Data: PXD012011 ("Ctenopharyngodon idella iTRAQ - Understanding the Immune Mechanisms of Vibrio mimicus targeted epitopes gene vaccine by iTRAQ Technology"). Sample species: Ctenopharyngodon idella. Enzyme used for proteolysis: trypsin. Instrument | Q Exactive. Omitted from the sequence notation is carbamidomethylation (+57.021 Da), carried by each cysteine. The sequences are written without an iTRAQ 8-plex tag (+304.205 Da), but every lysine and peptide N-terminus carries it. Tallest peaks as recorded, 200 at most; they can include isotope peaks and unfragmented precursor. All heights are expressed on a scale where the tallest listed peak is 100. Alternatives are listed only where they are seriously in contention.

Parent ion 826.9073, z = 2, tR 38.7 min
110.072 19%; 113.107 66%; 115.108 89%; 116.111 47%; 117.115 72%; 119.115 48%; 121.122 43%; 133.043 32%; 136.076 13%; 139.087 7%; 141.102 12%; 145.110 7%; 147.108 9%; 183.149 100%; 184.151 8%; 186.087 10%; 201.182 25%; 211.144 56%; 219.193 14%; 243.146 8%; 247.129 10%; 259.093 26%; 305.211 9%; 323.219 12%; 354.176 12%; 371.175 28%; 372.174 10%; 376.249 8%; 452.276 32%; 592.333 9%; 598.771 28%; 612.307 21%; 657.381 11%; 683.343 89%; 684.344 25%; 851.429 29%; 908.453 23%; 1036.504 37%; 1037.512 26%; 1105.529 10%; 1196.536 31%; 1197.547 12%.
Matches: {"FCAPAGQCPIID": 0.99}
Mods: only the fixed ones | Molecular formula: C65[13C]7H113N18[15N]O21S2 | Precursor mass error: -0.3 ppm | Cleavages seen: 8 of 11 | From protein: phosphoenolpyruvate carboxykinase (GTP) (A0A499PP01) | Location: 414-425 | Species: Ctenopharyngodon idella | Neutral mass: 1651.800 Da | Specificity: one end was not made by the enzyme | Residues whose order the peaks leave open: P4-A5, P9-I10, I11-D12
Fragment assignments:
reporter 113.107
reporter 115.108
reporter 116.111
reporter 117.115
reporter 119.115
reporter 121.122
Imm-C(cam) 133.043
y2 247.129
whole tag 305.211
internal PAGQ 354.176
b1 452.276
b2 612.307
b3 683.343
b3+i 684.344
b5 851.429
b6 908.453
b7 1036.504
b7+i 1037.512
b8 1196.536
b8+i 1197.547